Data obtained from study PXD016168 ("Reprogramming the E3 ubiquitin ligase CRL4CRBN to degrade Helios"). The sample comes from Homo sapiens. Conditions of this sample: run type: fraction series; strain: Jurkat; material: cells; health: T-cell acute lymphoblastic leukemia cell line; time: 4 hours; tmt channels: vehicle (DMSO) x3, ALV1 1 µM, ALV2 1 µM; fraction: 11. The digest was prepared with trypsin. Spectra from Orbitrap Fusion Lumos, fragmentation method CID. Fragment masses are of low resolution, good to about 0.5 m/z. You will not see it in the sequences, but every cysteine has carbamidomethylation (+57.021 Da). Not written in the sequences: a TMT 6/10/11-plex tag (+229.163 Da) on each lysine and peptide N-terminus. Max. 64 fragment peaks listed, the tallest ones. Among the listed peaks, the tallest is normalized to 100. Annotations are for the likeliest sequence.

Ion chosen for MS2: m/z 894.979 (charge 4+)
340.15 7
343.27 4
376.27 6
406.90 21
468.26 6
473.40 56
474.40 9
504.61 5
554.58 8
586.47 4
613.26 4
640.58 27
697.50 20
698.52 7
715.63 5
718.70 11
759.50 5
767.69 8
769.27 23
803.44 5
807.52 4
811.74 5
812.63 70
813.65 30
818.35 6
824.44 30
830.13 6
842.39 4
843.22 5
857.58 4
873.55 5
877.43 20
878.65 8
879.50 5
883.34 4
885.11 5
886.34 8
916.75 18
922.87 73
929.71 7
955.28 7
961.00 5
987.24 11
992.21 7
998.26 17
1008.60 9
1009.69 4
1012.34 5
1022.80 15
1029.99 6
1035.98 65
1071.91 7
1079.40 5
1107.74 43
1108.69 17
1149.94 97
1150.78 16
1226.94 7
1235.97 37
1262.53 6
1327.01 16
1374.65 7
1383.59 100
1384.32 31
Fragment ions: 376.27 is y1, 473.40 is y2, 586.47 is y3, 715.63 is y4, 812.63 is y5, 406.90 is y5^2+, 640.58 is y9^2+, 718.70 is y10^2+, 769.27 is y11^2+, 929.71 is y14^2+, 987.24 is y15^2+, 1022.80 is y16^2+, 1235.97 is y20^2+, 824.44 is y20^3+, 343.27 is b1, 697.50 is b4, 1008.60 is b7, 1107.74 is b8, 554.58 is b8^2+, 1071.91 is b18^2+, 1149.94 is b19^2+, 1327.01 is b22^2+, 1383.59 is b23^2+, 474.40 is y2 isotope, 813.65 is y5 isotope, 1009.69 is b7 isotope, 1108.69 is b8 isotope
Best hit: LPEQPVDVPSEIADSSM[Oxidation]TRPQELPELPK (confidence 0.99)
Chemical formula: C151[13C]8H260N36[15N]2O52S; Protein match: Protein SON (SON, P18583); Protein positions: 339-366; Protein's organism: Homo sapiens